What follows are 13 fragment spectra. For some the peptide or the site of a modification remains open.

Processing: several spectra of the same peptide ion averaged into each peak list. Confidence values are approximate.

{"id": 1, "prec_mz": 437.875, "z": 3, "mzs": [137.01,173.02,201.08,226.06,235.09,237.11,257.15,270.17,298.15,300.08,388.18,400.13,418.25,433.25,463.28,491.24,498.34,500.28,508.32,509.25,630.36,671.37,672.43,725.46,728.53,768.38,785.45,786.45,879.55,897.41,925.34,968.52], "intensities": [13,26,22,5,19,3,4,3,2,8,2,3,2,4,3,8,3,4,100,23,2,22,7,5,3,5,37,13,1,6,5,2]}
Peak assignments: {"y4": 508.32, "y5": 671.37, "y6": 785.45, "y2-17": 257.15, "y4-17": 491.24, "y6-17": 768.38, "y7-17": 897.41, "y5+i": 672.43, "y6+i": 786.45}
Interpretation: YYAENYPHVR
Confidence: high
Also possible: nothing close
Theoretical neutral mass: 1310.6044 Da
Share of listed intensity explained: 55%
Taxon: Escherichia coli
Order taken from the database: Y1-E4, P7-R10

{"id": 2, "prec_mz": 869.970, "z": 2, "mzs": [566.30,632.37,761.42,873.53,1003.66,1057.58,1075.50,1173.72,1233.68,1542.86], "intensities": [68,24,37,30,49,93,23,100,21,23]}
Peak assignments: {"y6": 632.37, "y7": 761.42, "y9": 1003.66, "y11": 1173.72, "y15": 1542.86, "b6": 566.30, "y10-17": 1057.58}
Interpretation: VPGAQIVANQEGTVLDK
Confidence: high
Also possible: nothing close
Theoretical neutral mass: 1737.9261 Da
Share of listed intensity explained: 84%
Taxon: Escherichia coli
Order taken from the database: V1-P2, G3-I6, V7-A8, N9-Q10, G12-K17

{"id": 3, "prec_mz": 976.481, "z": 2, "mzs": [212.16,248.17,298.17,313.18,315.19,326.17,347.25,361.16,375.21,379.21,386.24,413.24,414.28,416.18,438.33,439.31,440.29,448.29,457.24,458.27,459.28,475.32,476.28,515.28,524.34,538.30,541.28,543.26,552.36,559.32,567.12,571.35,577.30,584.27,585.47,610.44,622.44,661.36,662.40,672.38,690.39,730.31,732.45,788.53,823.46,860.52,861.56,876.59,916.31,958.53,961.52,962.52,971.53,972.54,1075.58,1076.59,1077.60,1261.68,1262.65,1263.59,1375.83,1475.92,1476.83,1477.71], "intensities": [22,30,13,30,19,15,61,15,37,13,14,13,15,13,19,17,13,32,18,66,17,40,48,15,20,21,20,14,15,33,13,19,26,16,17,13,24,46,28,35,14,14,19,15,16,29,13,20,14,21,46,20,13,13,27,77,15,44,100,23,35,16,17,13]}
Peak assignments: {"y2": 248.17, "y3": 347.25, "y4": 475.32, "y5": 661.36, "y6": 732.45, "y8": 860.52, "y9": 961.52, "y10": 1076.59, "y11": 1262.65, "y12": 1375.83, "y13": 1476.83, "b4": 313.18, "b5": 476.28, "b6": 577.30, "b7": 690.39, "b8": 876.59, "y4-18": 457.24, "b5-18": 458.27, "b6-18": 559.32, "b7-18": 672.38, "b10-17": 1075.58, "a5": 448.29, "b5-18+i": 459.28, "y8+i": 861.56, "y9+i": 962.52, "y10+i": 1077.60, "y11+i": 1263.59}
Interpretation: TPGGYTIWN[Deamidated]TGAAWQVTK
Confidence: very high
Also possible: nothing close
Theoretical neutral mass: 1950.9476 Da
Share of listed intensity explained: 59%
Taxon: Escherichia coli
Order taken from the database: T1-G4, G11-A12, T17-K18

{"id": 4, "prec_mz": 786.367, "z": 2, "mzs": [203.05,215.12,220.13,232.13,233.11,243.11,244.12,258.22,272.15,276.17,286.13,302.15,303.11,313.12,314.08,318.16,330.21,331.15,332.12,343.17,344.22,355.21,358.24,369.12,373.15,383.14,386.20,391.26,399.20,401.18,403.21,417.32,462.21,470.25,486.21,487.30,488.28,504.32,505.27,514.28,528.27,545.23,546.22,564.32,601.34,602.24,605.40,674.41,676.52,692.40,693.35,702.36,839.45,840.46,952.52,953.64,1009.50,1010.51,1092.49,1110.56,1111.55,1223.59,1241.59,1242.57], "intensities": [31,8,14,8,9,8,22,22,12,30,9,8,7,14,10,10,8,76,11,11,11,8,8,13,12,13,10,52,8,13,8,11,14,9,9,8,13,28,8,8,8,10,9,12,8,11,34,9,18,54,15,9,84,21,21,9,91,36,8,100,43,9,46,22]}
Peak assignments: {"y2": 276.17, "y3": 391.26, "y4": 504.32, "y5": 605.40, "y6": 692.40, "y7": 839.45, "y8": 952.52, "y9": 1009.50, "y10": 1110.56, "y11": 1241.59, "b2": 203.05, "b3": 331.15, "b4": 462.21, "y2-18": 258.22, "y3-18": 373.15, "y6-18": 674.41, "y11-18": 1223.59, "b3-18": 313.12, "b5-18": 545.23, "b6-18": 602.24, "y4+i": 505.27, "y6+i": 693.35, "y7+i": 840.46, "y8+i": 953.64, "y9+i": 1010.51, "y10+i": 1111.55, "y11+i": 1242.57}
Interpretation: SN[Deamidated]QMTGLFSTIDEK
Confidence: very high
Also possible: nothing close
Theoretical neutral mass: 1570.7185 Da
Share of listed intensity explained: 71%
Taxon: Escherichia coli
Order taken from the database: S1-N2, E13-K14

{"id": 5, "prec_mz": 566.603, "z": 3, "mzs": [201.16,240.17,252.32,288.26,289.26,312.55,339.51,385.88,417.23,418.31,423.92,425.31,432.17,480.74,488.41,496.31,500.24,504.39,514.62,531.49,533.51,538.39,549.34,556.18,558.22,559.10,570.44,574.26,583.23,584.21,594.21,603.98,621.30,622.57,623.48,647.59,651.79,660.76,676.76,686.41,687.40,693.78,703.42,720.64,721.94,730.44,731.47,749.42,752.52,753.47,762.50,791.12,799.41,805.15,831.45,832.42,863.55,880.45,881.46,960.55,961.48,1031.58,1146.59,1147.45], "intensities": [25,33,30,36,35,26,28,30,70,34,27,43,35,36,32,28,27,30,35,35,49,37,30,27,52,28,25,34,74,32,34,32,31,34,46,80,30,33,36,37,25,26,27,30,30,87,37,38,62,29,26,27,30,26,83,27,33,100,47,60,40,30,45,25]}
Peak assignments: {"y2": 288.26, "y3": 425.31, "y4": 496.31, "y5": 583.23, "y6": 730.44, "y7": 831.45, "y8": 960.55, "y8^2": 480.74, "y9": 1031.58, "y10": 1146.59, "y10^2": 574.26, "y11^2": 647.59, "y11^3": 432.17, "y12^2": 720.64, "y13^2": 749.42, "y13^3": 500.24, "b2": 201.16, "b10^2": 558.22, "b14^2": 762.50, "y14-18^2": 791.12, "b3-18": 240.17, "y5+i": 584.21, "y6+i": 731.47, "y7+i": 832.42, "y8+i": 961.48, "y10+i": 1147.45}
Interpretation: VTGFM[Oxidation]DAETFSAHLR
Confidence: very high
Also possible: nothing close
Theoretical neutral mass: 1696.7879 Da
Share of listed intensity explained: 45%
Taxon: Escherichia coli
Order taken from the database: V1-T2

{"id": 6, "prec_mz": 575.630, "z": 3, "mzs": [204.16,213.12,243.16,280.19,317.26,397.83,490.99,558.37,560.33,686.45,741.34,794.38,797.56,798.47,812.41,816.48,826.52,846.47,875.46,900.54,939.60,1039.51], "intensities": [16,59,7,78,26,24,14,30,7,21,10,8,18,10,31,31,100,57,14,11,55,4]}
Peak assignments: {"y2": 204.16, "y3": 317.26, "y5": 558.37, "y6": 686.45, "b10": 1039.51, "y7-18": 797.56, "b8-17": 794.38}
Interpretation: SAHC[Carbamidomethyl]IGNAVEQIQLGK
Confidence: high
Also possible: nothing close
Theoretical neutral mass: 1723.8676 Da
Share of listed intensity explained: 19%
Taxon: Escherichia coli
Order taken from the database: S1-E10, I12-Q13, G15-K16

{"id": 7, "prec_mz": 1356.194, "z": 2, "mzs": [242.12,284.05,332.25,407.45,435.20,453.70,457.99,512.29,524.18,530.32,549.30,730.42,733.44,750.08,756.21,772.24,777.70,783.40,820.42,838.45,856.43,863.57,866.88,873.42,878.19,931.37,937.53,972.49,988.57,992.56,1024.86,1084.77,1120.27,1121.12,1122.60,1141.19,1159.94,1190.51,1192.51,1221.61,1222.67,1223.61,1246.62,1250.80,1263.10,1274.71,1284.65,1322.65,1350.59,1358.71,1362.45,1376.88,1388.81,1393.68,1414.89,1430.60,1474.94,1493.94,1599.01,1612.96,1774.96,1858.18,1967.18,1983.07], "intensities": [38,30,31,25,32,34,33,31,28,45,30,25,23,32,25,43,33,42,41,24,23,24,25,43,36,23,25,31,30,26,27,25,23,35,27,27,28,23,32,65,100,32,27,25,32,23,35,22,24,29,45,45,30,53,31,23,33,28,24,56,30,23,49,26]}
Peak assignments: {"y5": 549.30, "y8": 878.19, "y18": 1967.18, "b9": 873.42, "b10": 972.49, "b13": 1284.65, "y2-18": 242.12, "y11-17": 1190.51, "y12-18": 1246.62, "b9-17": 856.43, "b14-17": 1430.60}
Interpretation: STGVEASIQVKPSYGLTDSEIASMIK
Confidence: low
Also possible: nothing close

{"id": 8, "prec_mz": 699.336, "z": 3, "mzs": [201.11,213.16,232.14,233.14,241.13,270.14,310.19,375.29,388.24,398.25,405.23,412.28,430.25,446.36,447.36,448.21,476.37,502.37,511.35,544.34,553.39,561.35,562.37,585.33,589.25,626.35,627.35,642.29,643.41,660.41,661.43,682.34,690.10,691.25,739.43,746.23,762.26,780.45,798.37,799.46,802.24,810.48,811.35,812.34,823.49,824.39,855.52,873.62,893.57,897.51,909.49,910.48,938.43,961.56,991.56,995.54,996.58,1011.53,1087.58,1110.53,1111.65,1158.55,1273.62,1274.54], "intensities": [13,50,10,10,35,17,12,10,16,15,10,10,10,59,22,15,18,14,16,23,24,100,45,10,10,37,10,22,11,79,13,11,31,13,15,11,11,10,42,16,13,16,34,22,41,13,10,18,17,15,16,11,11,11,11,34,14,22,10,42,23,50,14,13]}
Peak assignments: {"y3": 375.29, "y4": 446.36, "y5": 561.35, "y6": 660.41, "y7": 823.49, "y7^2": 412.28, "y8": 938.43, "y9": 995.54, "y10": 1110.53, "y14^2": 762.26, "y15^2": 811.35, "b2": 201.11, "b4": 405.23, "b5": 476.37, "b12": 1158.55, "b13": 1273.62, "b19^2": 961.56, "y5-17": 544.34, "b9-18": 855.52, "y4+i": 447.36, "y5+i": 562.37, "y6+i": 661.43, "y7+i": 824.39, "y9+i": 996.58, "y10+i": 1111.65, "b13+i": 1274.54}
Interpretation: SIGFAPGDQLDGDYVN[Deamidated]AVTR
Confidence: very high
Also possible: nothing close
Theoretical neutral mass: 2094.9858 Da
Share of listed intensity explained: 52%
Taxon: Escherichia coli
Order taken from the database: S1-I2, G3-F4, G7-L10, V18-T19

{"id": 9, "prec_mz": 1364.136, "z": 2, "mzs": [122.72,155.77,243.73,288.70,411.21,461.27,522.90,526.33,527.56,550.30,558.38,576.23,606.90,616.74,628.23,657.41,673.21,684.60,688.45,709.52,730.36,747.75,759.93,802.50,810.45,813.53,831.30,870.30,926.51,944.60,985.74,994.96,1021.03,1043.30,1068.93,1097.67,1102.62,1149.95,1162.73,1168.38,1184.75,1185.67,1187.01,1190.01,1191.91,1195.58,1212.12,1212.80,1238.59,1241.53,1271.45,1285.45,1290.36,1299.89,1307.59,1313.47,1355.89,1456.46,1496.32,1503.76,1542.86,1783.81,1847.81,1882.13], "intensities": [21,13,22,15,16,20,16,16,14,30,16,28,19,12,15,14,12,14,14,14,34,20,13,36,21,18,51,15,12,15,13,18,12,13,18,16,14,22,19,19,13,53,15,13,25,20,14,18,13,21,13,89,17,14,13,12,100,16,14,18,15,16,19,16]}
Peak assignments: {"y4": 461.27, "y6": 688.45, "y7": 802.50, "y14": 1542.86, "y16": 1783.81, "y23^2": 1285.45, "b7": 730.36, "b8": 831.30, "b9": 944.60, "b11": 1185.67, "b22^2": 1162.73, "y5-17": 558.38, "b6-17": 550.30, "b8-18": 813.53, "b9-18": 926.51}
Interpretation: SAPSSHYTLQLSSSSNYDNLNGWAK
Confidence: high
Also possible: nothing close
Theoretical neutral mass: 2726.2572 Da
Share of listed intensity explained: 33%
Taxon: Escherichia coli
Order taken from the database: S1-A2, P3-Y7, Q10-L11, S12-D18, L20-N21, W23-K25

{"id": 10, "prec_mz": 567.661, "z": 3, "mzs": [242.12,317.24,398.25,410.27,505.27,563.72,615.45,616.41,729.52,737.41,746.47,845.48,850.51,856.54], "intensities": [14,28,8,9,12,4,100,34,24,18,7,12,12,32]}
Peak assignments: {"y3": 317.24, "y6": 615.45, "y8": 856.54, "b7": 845.48, "y2-18": 242.12, "y4-18": 398.25, "y6+i": 616.41}
Interpretation: VLQFTQQQLAQVGIK
Confidence: low
Also possible: nothing close

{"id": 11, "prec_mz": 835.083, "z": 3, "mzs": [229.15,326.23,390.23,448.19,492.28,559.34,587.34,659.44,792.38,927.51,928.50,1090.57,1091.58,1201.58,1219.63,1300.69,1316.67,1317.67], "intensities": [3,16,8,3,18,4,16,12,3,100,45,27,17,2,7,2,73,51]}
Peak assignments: {"y5": 659.44, "y8": 927.51, "y9": 1090.57, "y10": 1219.63, "y11": 1316.67, "b4": 492.28, "y10-18": 1201.58, "b5-18": 587.34, "y8+i": 928.50, "y9+i": 1091.58, "y11+i": 1317.67}
Interpretation: YINTIPVEEQPEYPGNLELER
Confidence: high
Also possible: nothing close
Theoretical neutral mass: 2502.2278 Da
Share of listed intensity explained: 90%
Taxon: Escherichia coli
Order taken from the database: Y1-T4, I5-Q10, P14-N16, L17-R21

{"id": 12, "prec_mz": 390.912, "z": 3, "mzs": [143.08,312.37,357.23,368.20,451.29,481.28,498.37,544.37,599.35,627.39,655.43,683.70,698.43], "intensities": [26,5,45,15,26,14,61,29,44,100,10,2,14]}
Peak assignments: {"y5": 544.37, "b4": 498.37, "b5": 627.39, "y6-18": 655.43, "b3-17": 368.20, "b4-17": 481.28, "a3": 357.23}
Interpretation: RVEIEVKGIK
Confidence: low
Also possible: nothing close

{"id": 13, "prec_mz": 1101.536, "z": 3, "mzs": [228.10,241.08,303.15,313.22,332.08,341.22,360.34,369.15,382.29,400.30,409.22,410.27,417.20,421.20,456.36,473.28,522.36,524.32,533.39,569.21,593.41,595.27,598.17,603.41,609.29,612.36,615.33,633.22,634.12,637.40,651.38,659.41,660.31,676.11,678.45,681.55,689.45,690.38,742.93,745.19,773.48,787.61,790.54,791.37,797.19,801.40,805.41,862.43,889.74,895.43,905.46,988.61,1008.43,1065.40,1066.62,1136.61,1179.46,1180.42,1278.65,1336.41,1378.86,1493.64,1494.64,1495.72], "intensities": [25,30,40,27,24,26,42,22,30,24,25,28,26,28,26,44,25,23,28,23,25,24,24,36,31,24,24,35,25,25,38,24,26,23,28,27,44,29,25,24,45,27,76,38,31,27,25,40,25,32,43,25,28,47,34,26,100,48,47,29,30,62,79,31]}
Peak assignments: {"y4": 360.34, "y5": 473.28, "y7": 689.45, "y8": 790.54, "y9": 905.46, "y10": 1065.40, "y10^2": 533.39, "y11": 1179.46, "y12": 1278.65, "y15": 1493.64, "b7": 633.22, "b13^2": 612.36, "b16": 1494.64, "b7-18": 615.33, "b3-18 or y2-18": 228.10, "y3 or b4": 303.15, "y8+i": 791.37, "y11+i": 1180.42, "b16+i": 1495.72}
Interpretation: STGGC[Carbamidomethyl]GLGLAIVHSIALAMGGTVNC[Carbamidomethyl]DTSELGGAR
Confidence: high
Also possible: nothing close
Theoretical neutral mass: 3301.5853 Da
Share of listed intensity explained: 41%
Taxon: Escherichia coli
Order taken from the database: S1-L7, G8-H13, S14-A16, L17-M19, G20-T22, S28-E29, G31-R34

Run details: Sample source (organism): Escherichia coli. MS2 fragmentation method: HCD. Fragments were measured at unit resolution, so match them within 0.5 m/z.